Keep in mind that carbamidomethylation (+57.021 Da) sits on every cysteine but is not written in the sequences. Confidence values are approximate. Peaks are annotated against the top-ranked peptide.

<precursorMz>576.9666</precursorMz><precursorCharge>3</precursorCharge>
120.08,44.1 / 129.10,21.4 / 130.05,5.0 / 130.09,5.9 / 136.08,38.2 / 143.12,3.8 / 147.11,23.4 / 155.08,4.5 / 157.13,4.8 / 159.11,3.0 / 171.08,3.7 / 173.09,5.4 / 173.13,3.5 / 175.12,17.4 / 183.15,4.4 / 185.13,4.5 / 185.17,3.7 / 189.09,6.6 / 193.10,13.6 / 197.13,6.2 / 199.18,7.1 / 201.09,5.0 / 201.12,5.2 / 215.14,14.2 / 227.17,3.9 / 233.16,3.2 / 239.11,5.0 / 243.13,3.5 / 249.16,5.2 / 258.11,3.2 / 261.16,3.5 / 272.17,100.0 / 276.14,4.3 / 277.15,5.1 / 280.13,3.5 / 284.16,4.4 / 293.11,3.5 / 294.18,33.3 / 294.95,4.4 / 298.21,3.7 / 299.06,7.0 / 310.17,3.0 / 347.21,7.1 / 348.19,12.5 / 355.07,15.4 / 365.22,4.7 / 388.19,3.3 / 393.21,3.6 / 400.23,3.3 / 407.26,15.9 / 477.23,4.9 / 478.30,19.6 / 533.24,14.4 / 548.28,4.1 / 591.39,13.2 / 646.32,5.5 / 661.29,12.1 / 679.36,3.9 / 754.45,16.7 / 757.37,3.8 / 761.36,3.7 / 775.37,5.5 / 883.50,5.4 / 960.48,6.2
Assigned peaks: 120.08 -> imm. F | 129.10 -> y1-H2O | 130.09 -> y1-NH3 | 136.08 -> imm. Y | 147.11 -> y1 | 276.14 -> b2 | 277.15 -> y2-NH3 | 294.18 -> y2 | 298.21 -> internal-LAI | 348.19 -> internal-YLA | 388.19 -> b6²⁺ | 407.26 -> y3 | 477.23 -> internal-AEYL | 478.30 -> y4 | 533.24 -> b4 | 591.39 -> y5 | 646.32 -> b5 | 754.45 -> y6 | 775.37 -> b6 | 883.50 -> y7
Possible sequences:
#1 M[Oxidation]KQELEAEYLAIFK, probability 0.99
Modifications: oxidation on M1; Molecular formula: C79H125N17O24S; Explained intensity: 46%; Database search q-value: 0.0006; Precursor neutral mass: 1727.878 Da; Order not fixed by the main ion series: M1-K2, Q3-E4

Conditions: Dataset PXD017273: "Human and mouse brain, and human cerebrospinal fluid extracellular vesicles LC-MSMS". Organisms in this study: Homo sapiens and Mus musculus. CSF EVs isolated with MagCapture Exosome Isolation Kit PS; short SDS-PAGE run, in-gel trypsin digestion; NanoAcquity nanoLC on Magic C18AQ, 60 min gradient; Q Exactive positive ESI, top-10 DDA HCD. Experimental condition: material: cerebrospinal fluid extracellular vesicles; extract: phosphatidylserine affinity capture (MagCapture), in-gel digestion. Proteins were digested with trypsin. Spectra were acquired by HCD fragmentation; the instrument was Q Exactive HF.